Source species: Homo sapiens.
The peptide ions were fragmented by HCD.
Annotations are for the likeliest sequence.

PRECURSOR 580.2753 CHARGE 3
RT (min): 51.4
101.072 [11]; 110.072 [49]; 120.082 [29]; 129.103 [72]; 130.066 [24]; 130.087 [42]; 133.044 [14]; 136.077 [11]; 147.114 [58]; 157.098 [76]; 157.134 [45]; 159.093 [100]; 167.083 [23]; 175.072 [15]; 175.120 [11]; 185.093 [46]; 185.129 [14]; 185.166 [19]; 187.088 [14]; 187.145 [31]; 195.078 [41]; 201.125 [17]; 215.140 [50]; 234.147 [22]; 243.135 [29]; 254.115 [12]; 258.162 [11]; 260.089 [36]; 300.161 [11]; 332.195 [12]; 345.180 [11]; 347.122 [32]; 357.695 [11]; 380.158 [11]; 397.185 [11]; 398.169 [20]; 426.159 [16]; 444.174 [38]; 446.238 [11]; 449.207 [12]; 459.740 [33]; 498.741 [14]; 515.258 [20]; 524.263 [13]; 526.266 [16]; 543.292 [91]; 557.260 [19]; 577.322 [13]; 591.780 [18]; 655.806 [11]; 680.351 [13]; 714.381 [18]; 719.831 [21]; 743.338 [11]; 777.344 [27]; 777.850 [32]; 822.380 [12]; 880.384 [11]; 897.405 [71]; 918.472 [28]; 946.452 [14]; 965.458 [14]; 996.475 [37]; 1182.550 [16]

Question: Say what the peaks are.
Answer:
  147.11 y1
  332.20 y3
  446.24 y4
  543.29 y5
  680.35 y6
  897.41 y8
  449.21 y8²⁺
  996.48 y9
  498.74 y9²⁺
  1182.55 y10
  591.78 y10²⁺
  185.09 b2
  444.17 b5
  557.26 b6
  743.34 b7
  129.10 y1-H2O
  130.09 y1-NH3
  526.27 y5-NH3
  880.38 y8-NH3
  167.08 b2-H2O
  254.12 b3-H2O
  157.10 a2
  175.07 int. SS
  260.09 int. SGD
  347.12 int. SSGD
  397.19 int. PNGQ
  101.07 immonium Q
  110.07 immonium H
  133.04 immonium C(cam)
  159.09 immonium W

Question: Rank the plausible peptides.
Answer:
1) PSSGDIWVGC[Carbamidomethyl]HPNGQK [very high]

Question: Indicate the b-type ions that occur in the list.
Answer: b2, b5, b6 and b7.

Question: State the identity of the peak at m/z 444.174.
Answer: The annotation at m/z 444.174 is b5, which stands for the first 5 residues (PSSGD), charge 1+.